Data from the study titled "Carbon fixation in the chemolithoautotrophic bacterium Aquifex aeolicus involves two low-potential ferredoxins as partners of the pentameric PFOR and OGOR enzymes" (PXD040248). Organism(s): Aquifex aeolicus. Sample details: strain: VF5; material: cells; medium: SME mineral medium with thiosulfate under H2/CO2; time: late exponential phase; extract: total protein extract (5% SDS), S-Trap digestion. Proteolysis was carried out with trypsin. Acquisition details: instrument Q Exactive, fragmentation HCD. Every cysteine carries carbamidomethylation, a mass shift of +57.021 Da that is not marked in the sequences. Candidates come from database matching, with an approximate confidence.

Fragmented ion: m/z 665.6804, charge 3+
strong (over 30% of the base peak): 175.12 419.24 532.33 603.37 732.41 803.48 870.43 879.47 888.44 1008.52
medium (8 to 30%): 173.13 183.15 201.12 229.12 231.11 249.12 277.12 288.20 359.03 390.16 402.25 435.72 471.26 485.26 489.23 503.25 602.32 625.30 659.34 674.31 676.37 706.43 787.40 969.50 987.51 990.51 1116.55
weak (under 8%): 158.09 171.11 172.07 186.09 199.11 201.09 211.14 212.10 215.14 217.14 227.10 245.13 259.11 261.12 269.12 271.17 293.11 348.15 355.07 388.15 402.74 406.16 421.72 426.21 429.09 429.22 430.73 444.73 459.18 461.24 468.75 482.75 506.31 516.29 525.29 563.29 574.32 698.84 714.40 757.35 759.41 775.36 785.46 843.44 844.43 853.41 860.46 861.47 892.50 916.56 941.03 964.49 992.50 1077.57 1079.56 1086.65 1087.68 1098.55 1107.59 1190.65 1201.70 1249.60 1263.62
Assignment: LPYEVGQTVEFEALMLR (99%)
Chemical formula: C91H143N21O27S
Theoretical neutral mass: 1994.0183 Da
Mass error: +0.5 ppm
Backbone bonds with an ion: 14 of 16
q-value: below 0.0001
Protein match: Large ribosomal subunit protein bL21 (rplU, O67560)
Species: Aquifex aeolicus
Peak identities:
y1-NH3 158.09
internal TV-CO 173.13
y1 175.12
a2 183.15
internal GQ 186.09
internal EA 201.09
internal TV 201.12
b2 211.14
internal LM-CO 217.14
internal EV 229.12
internal LM 245.13
internal EF-CO 249.12
internal EF-H2O 259.11
internal PY 261.12
y2-NH3 271.17
internal EF 277.12
y2 288.20
internal YE 293.11
internal FEA 348.15
internal EFE-H2O 388.15
internal PYE 390.16
internal EFE 406.16
y3 419.24
internal FEAL 461.24
internal PYEV 489.23
b4 503.25
y4 532.33
a5 574.32
b5 602.32
y5 603.37
b6 659.34
internal PYEVGQ 674.31
y6-H2O 714.40
y6 732.41
a7 759.41
b7 787.40
b8-H2O 870.43
y7 879.47
b8 888.44
b9-H2O 969.50
b9 987.51
y8-H2O 990.51
y8 1008.52
b10-H2O 1098.55
y9 1107.59
b10 1116.55
b11 1263.62